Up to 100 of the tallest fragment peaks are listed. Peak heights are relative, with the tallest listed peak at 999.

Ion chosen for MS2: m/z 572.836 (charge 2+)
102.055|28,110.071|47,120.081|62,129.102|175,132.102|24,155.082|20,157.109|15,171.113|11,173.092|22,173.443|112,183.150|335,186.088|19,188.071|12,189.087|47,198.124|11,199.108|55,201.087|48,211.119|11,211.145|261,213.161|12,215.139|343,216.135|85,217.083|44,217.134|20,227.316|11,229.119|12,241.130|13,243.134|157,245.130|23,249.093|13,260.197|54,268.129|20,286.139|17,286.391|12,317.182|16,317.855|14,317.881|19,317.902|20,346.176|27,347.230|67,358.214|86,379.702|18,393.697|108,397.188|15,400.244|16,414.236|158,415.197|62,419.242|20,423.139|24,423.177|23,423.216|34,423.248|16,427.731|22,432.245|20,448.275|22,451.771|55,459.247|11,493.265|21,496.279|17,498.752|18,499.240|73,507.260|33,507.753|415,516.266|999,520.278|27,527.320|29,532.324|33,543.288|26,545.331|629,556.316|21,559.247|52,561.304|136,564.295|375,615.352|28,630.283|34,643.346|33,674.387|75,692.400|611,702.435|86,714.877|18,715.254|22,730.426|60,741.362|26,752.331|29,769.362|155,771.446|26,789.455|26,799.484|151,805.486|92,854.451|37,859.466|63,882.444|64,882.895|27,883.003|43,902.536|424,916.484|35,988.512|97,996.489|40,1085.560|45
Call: IEPIFPTSKI
Reliability: very high, 99%
PTMs: none
Share of listed intensity explained: 37%
Cleavages seen: 8 of 9
Protein match: Protein O-mannosyl-transferase TMTC3 (TMTC3, Q6ZXV5)
Residues: 825-834
Fragment assignments: 132.102: y(1) +I, 260.197: y(2) +K, 347.230: y(3) +S, 448.275: y(4) +T, 545.331: y(5) +P, 692.400: y(6) +F, 805.486: y(7) +I, 902.536: y(8) +P, 451.771: y(8)^2, 243.134: b(2) +IE, 527.320: y(5)-H2O, 674.387: y(6)-H2O, 215.139: a(2), 268.129: internal-PTS-H2O, 286.139: internal-PTS, 317.182: internal-TSK, 346.176: internal-FPT, 358.214: internal-PIF, 414.236: internal-PTSK, 556.316: internal-PIFPT, 643.346: internal-PIFPTS, 102.055: E immonium, 120.081: F immonium
Looks chimeric with: REESGARINI (2+), giving 415.197: b(3), 559.247: b(5), 630.283: b(6), 730.426: y(7), 859.466: y(8), 988.512: y(9)

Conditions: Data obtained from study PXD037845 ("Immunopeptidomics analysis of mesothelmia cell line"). The sample was obtained from Homo sapiens. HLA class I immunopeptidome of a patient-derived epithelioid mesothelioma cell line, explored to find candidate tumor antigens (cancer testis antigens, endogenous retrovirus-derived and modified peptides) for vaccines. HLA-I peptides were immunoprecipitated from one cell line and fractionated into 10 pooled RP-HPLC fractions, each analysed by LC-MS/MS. Prep note: protease digestion skipped. The spectra were recorded on Orbitrap Fusion.